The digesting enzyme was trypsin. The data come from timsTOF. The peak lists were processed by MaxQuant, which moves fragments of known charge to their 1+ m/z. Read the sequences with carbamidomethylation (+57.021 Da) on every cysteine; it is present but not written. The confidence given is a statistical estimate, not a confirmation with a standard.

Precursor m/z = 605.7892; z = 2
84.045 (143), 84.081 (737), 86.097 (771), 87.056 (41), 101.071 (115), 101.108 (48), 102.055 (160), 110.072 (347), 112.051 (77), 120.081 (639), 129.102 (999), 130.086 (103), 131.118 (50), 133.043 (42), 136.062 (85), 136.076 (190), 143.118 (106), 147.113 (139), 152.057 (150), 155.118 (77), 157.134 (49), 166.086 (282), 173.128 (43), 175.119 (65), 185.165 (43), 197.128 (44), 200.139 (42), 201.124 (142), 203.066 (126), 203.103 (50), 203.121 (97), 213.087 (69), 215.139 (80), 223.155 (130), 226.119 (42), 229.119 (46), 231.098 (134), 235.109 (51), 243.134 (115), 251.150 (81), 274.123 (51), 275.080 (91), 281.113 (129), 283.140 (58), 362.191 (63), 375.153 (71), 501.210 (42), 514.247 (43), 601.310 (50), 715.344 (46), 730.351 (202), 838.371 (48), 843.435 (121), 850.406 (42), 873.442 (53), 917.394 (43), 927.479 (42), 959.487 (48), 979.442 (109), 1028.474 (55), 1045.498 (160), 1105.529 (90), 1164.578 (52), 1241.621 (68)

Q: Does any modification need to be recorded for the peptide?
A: No, none.

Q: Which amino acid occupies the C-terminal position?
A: It is phenylalanine (F).

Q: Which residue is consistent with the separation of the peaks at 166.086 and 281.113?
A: The gap comes to 115.027. The residue that fits is aspartate (D), residue mass 115.027.

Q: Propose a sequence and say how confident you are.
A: KTFSHELSDF
Conf.: high, 99%

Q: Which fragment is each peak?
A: 84.05: imm E-H2O, 84.08: imm K-NH3, 86.10: imm L/I, 101.11: a1, 102.06: imm E, 110.07: imm H, 120.08: imm F, 166.09: y1, 281.11: y2, 501.21: int FSHE, 514.25: b9-H2O 2+, 601.31: b5, 730.35: b6, 843.44: b7, 1028.47: b9-NH3, 1045.50: b9

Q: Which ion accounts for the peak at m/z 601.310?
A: Ion b5 is the peak at m/z 601.310: the first 5 residues (KTFSH), charge 1+.